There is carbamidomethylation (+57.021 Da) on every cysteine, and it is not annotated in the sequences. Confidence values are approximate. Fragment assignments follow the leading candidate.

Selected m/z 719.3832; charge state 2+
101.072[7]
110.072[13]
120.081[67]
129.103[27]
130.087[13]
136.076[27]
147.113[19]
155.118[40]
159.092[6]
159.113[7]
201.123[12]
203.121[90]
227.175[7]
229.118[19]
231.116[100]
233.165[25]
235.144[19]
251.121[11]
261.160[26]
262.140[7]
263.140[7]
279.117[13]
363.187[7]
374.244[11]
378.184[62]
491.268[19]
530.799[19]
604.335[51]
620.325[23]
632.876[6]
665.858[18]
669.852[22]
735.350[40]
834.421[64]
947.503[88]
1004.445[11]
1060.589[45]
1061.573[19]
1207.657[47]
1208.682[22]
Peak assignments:
imm(F): 120.081
y1-H2O: 129.103
y1-NH3: 130.087
y1: 147.113
a2: 203.121
internal LL: 227.175
b2: 231.116
internal FL-CO: 233.165
internal MF-CO: 251.121
internal FL: 261.160
y2: 262.140
internal MF: 279.117
y3: 363.187
internal FLL: 374.244
b3: 378.184
b4: 491.268
y9++: 530.799
y10++: 604.335
y5: 620.325
y11++: 669.852
y6: 735.350
y7: 834.421
y8: 947.503
y9: 1060.589
y10: 1207.657
Rank 1: VMFLLVDKETDK
Confidence: 0.99
Molecular formula: C65H108N14O20S; Theoretical neutral mass: 1436.7585 Da; Mass error: -4.6 ppm; Explained intensity: 79%; Residues the ladder does not order: K8-E9

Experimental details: Sample organism: Homo sapiens. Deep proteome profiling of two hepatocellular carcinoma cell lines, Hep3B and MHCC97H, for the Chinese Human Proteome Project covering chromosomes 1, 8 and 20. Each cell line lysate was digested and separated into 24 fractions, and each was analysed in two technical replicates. Sample conditions: run type: fraction series; strain: Hep3B; material: cells; health: hepatocellular carcinoma; method: Q Exactive, data-dependent LC-MS/MS; fraction: fraction 14. Fragment ions were generated by HCD.